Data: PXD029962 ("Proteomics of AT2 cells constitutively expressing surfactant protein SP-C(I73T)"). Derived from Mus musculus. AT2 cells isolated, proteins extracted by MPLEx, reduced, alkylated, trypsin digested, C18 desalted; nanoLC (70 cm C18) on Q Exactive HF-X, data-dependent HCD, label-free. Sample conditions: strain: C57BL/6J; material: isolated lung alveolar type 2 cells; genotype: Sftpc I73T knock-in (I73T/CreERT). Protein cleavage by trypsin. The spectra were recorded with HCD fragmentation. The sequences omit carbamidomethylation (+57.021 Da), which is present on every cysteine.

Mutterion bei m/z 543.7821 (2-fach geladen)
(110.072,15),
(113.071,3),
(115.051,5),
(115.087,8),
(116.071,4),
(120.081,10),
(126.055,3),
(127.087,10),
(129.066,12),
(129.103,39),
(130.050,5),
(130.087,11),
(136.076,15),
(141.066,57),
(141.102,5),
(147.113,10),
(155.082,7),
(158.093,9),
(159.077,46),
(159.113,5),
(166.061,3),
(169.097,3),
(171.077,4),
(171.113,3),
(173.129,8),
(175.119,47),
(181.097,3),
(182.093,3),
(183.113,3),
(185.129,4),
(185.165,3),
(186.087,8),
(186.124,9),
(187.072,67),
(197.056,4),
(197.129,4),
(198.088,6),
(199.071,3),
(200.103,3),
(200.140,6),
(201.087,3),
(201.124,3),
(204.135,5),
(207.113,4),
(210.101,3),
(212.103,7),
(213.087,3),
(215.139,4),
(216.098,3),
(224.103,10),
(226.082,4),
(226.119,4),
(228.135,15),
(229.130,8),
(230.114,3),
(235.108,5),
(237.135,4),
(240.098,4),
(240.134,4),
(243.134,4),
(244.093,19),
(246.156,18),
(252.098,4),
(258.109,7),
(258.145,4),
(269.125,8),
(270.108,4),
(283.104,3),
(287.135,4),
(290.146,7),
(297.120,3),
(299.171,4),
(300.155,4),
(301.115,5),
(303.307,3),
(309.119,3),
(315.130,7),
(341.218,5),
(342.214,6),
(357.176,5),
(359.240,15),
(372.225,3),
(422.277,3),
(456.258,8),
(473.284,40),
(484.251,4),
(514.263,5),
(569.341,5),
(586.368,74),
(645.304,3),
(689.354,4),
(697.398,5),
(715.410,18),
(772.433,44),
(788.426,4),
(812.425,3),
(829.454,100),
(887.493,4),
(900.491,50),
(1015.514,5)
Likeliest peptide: ADAGGELNLAR
Match probability: 99%
Formula: C44H75N15O17
Monoisotopic mass: 1085.5465 Da
Intensity explained: 64%
Bond coverage: 10 of 10
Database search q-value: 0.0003
Species: Mus musculus
Measured neutral mass: 1085.550 Da
Matched peaks: 115.051 = int GG, 129.066 = int AG, 158.093 = y1-17, 159.077 = a2, 175.119 = y1, 185.129 = int LA, 186.087 = int AGG, 187.072 = b2, 200.140 = int LN-28, 215.139 = int EL-28, 228.135 = int LN, 229.130 = y2-17, 230.114 = a3, 240.098 = b3-18, 243.134 = int EL, 244.093 = int DAG, 246.156 = y2, 258.109 = b3, 287.135 = a4, 297.120 = b4-18, 299.171 = int NLA, 300.155 = int GEL, 301.115 = int DAGG, 315.130 = b4, 341.218 = int LNL, 342.214 = y3-17, 357.176 = int ELN, 359.240 = y3, 456.258 = y4-17, 473.284 = y4, 569.341 = y5-17, 586.368 = y5, 697.398 = y6-18, 715.410 = y6, 772.433 = y7, 812.425 = y8-17, 829.454 = y8, 900.491 = y9, 1015.514 = y10